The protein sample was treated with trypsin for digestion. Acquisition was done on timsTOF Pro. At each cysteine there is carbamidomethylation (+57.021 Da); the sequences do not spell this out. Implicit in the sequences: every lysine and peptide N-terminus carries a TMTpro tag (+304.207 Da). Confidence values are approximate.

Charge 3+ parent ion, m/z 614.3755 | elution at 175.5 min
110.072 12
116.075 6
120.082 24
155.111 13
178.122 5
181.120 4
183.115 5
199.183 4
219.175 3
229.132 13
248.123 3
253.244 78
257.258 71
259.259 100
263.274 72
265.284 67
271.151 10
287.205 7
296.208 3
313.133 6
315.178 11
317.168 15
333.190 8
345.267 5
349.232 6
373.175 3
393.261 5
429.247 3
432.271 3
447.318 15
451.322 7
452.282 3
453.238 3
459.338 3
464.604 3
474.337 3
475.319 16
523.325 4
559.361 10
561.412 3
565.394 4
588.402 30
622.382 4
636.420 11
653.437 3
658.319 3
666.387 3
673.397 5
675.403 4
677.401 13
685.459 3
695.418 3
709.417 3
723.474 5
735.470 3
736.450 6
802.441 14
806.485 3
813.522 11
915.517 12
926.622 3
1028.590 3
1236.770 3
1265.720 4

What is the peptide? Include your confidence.
1) GLLPQILENLLSAR [99%]

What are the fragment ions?
333.190 y3; 559.361 y5; 673.397 y6; 802.441 y7; 915.517 y8; 1028.590 y9; 475.319 b2; 588.402 b3; 685.459 b4; 813.522 b5; 229.132 y2-NH3; 315.178 y3-H2O; 429.247 y4-NH3; 675.403 y12-NH3^2; 1265.720 b9-NH3; 447.318 a2

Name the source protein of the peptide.
DNA polymerase (Pold1, A0A8C2LHP4), residues 650 to 663; number of other genes with the same peptide: 1.